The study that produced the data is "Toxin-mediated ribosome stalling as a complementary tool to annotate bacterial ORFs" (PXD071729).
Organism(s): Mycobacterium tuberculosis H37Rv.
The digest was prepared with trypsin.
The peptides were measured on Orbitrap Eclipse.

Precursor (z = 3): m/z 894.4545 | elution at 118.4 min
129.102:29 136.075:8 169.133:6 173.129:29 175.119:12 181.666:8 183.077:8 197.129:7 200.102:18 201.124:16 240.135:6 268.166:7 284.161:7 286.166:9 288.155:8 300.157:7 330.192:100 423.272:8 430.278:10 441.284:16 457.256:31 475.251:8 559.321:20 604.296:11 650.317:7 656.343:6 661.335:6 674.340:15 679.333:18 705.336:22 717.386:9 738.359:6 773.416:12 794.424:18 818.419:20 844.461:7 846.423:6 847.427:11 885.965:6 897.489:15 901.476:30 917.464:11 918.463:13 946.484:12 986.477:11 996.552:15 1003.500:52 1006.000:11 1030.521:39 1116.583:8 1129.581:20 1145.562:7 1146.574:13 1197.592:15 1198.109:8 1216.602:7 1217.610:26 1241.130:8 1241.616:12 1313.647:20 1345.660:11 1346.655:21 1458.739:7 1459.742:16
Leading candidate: SISPVAQQHVQTGMTIGQLC[Carbamidomethyl]DAAIR [strong]
Calculated mass: 2680.3425 Da; Error: -0.3 ppm; Cleavages seen: 10 of 24; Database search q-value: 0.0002; Source protein: Beta-lactamase (blaC, P9WKD3); Protein positions: 116-140; Species: Mycobacterium tuberculosis
Explained peaks:
129.102 29 ?
136.075 8 ?
169.133 6 ?
173.129 29 a2
175.119 12 y1
181.666 8 ?
183.077 8 ?
197.129 7 ?
200.102 18 ?
201.124 16 b2
240.135 6 ?
268.166 7 PVA internal
284.161 7 SPV internal
286.166 9 ?
288.155 8 b3
300.157 7 ?
330.192 100 ?
423.272 8 ?
430.278 10 y4
441.284 16 ?
457.256 31 ?
475.251 8 ?
559.321 20 ?
604.296 11 ?
650.317 7 ?
656.343 6 ?
661.335 6 ?
674.340 15 ?
679.333 18 ?
705.336 22 y6
717.386 9 ?
738.359 6 ?
773.416 12 ?
794.424 18 ?
818.419 20 y7
844.461 7 ?
846.423 6 ?
847.427 11 ?
885.965 6 ?
897.489 15 ?
901.476 30 ?
917.464 11 ?
918.463 13 ?
946.484 12 y8
986.477 11 y9-NH3
996.552 15 ?
1003.500 52 y9
1006.000 11 ?
1030.521 39 ?
1116.583 8 y10
1129.581 20 ?
1145.562 7 ?
1146.574 13 ?
1197.592 15 b23++
1198.109 8 ?
1216.602 7 ?
1217.610 26 ?
1241.130 8 y23++
1241.616 12 ?
1313.647 20 ?
1345.660 11 ?
1346.655 21 ?
1458.739 7 ?
1459.742 16 ?
Another precursor seems to contribute: AQKLEADLAELEAEGAK, 2+, precursor 893.47. Ions: 200.102: b2, 441.284: b4, 475.251: y5, 604.296: y6, 846.423: y8, 917.464: y9, 1216.602: y12, 1458.739: y14